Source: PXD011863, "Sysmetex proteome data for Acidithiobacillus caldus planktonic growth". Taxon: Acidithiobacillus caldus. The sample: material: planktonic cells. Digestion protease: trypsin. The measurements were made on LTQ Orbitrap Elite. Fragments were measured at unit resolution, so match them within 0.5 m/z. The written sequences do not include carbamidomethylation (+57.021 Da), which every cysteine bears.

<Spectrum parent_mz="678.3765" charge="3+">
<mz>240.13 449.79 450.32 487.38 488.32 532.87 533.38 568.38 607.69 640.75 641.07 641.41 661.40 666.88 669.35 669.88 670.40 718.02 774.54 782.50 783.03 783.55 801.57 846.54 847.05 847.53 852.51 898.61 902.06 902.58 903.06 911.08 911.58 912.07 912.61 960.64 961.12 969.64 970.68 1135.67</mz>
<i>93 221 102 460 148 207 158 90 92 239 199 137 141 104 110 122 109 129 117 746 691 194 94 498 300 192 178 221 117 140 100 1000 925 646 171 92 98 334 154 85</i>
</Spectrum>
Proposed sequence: IVEKPRPEDAPSNLGVVGR
Conf.: high
Next best: nothing close
Molecular formula: C88H149N27O28 | Matched intensity: 47% | Cleavages seen: 8 of 18 | Measured neutral mass: 2032.108 Da | Residues the ladder does not order: P5-D9, S12-L14, G15-R19
Peaks accounted for: [(449.79, "y9^2+"), (487.38, "y5"), (488.32, "y5 iso1"), (532.87, "b9^2+"), (568.38, "b10^2+"), (607.69, "y12^2+ or y17^3+"), (641.07, "y18^3+"), (782.50, "y15^2+"), (801.57, "y8"), (846.54, "y16^2+"), (898.61, "y9"), (911.08, "y17^2+"), (960.64, "y18^2+"), (969.64, "y10"), (970.68, "y10 iso1"), (1135.67, "b10")]